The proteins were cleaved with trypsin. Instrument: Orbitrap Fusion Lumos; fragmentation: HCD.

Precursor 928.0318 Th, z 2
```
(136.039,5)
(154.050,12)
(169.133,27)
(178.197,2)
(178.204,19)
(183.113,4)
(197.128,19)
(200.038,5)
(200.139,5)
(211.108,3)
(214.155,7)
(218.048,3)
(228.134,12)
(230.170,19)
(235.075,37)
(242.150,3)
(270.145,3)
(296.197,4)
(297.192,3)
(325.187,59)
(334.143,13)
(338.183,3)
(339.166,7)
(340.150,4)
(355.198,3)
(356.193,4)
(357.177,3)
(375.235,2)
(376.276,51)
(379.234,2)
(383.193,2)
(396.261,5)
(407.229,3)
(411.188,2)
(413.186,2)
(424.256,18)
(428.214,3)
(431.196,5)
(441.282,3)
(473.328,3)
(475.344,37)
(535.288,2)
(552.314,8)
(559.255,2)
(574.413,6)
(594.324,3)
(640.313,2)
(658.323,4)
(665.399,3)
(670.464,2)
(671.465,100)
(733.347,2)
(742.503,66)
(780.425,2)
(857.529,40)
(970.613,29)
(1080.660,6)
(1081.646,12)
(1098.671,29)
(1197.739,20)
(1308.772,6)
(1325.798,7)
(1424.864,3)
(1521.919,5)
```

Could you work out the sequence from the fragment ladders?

The 2+ precursor at m/z 928.0318 corresponds to a neutral mass of 1854.049 Da.

y series, read from the C-terminus, starting from water plus a proton (19.018):
y1 376.276: +357.258 = K(+229.16)
y2 475.344: +99.068 = V
y3 574.413: +99.069 = V
y4 671.465: +97.052 = P
y5 742.503: +71.038 = A
y6 857.529: +115.026 = D
y7 970.613: +113.084 = L/I
y8 1098.671: +128.058 = Q
y9 1197.739: +99.068 = V
y10 1325.798: +128.059 = Q
y11 1424.864: +99.066 = V
y12 1521.919: +97.055 = P
Step from the final y ion to the whole peptide (MH+): 333.14 = possibly F + W (order not shown)

b ions, from the N-terminus, starting at a proton (1.007):
b2 235.075: +234.068 = possibly M(+15.99) + S (order not shown)
b3 334.143: +99.068 = V
b4 431.196: +97.053 = P
b6 658.323: +227.127 = possibly A + R, or L/I + N, or Q + V (order not shown)

Together the steps give [234.068]VPVQVQLDAPVVK(+229.16), with each open stretch written as its mass. Mass does not tell L from I, so L stands for either.

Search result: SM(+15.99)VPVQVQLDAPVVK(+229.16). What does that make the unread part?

- SM(+15.99): calculated 234.067, observed 234.068
Whole peptide: calculated 1854.049 Da, measured 1854.049.

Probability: 99%
Identified fragments: 169.133 is int VP-28; 197.128 is int VP; 200.139 is int VQ-28; 214.155 is int QL-28; 228.134 is int VQ; 230.170 is whole tag; 235.075 is b2; 242.150 is int QL; 270.145 is b3-64; 296.197 is int VPV; 325.187 is int PVQ; 334.143 is b3; 356.193 is int QVQ; 357.177 is int QLD; 376.276 is y1; 383.193 is int DAPV; 413.186 is b4-18; 424.256 is int VPVQ; 428.214 is int QLDA; 431.196 is b4; 475.344 is y2; 552.314 is int PVQVQ; 574.413 is y3; 594.324 is b6-64; 640.313 is b6-18; 658.323 is b6; 665.399 is int PVQVQL; 671.465 is y4; 742.503 is y5; 857.529 is y6; 970.613 is y7; 1080.660 is y8-18; 1081.646 is y8-17; 1098.671 is y8; 1197.739 is y9; 1308.772 is y10-17; 1325.798 is y10; 1424.864 is y11; 1521.919 is y12